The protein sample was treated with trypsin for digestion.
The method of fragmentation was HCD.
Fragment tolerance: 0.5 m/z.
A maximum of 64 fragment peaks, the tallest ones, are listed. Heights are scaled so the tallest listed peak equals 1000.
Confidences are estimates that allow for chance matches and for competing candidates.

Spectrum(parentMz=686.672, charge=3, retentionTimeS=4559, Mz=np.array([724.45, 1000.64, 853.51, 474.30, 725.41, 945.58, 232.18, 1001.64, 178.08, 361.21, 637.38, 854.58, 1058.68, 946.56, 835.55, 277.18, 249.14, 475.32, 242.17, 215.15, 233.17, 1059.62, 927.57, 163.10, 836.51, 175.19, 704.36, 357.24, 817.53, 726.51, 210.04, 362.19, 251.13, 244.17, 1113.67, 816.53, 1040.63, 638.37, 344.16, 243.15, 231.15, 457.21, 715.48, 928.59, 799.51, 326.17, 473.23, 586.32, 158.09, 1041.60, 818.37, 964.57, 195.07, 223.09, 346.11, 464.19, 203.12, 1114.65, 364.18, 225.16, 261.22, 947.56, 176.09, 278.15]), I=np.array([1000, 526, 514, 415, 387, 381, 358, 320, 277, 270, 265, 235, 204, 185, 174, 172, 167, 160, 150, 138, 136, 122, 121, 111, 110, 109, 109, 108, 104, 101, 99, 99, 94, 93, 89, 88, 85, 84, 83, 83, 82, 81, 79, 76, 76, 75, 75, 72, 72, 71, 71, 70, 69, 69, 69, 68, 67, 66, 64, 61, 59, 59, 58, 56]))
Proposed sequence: LQDKTETELFESYIEGR, 99%
Modifications: none
Theoretical neutral mass: 2056.9953 Da
Share of listed intensity explained: 71%
Backbone bonds with an ion: 14 of 16
Measured neutral mass: 2056.994 Da
Order not shown by the fragments: L1-Q2, K4-T5
Fragment matches: [(158.09, "y1-NH3"), (175.19, "y1"), (215.15, "y2-NH3"), (225.16, "b2-NH3"), (232.18, "y2"), (242.17, "b2"), (344.16, "y3-NH3"), (357.24, "b3"), (361.21, "y3"), (473.23, "b8²⁺"), (474.30, "y4"), (475.32, "y4+i"), (586.32, "b5"), (637.38, "y5"), (638.37, "y5+i"), (715.48, "b6"), (724.45, "y6"), (725.41, "y6+i"), (799.51, "b7-NH3"), (816.53, "b7"), (835.55, "y7-H2O"), (836.51, "y7-H2O+i"), (853.51, "y7"), (854.58, "y7+i"), (945.58, "b8"), (946.56, "b8+i"), (1000.64, "y8"), (1001.64, "y8+i"), (1040.63, "b9-H2O"), (1058.68, "b9"), (1059.62, "b9+i"), (1113.67, "y9"), (1114.65, "y9+i")]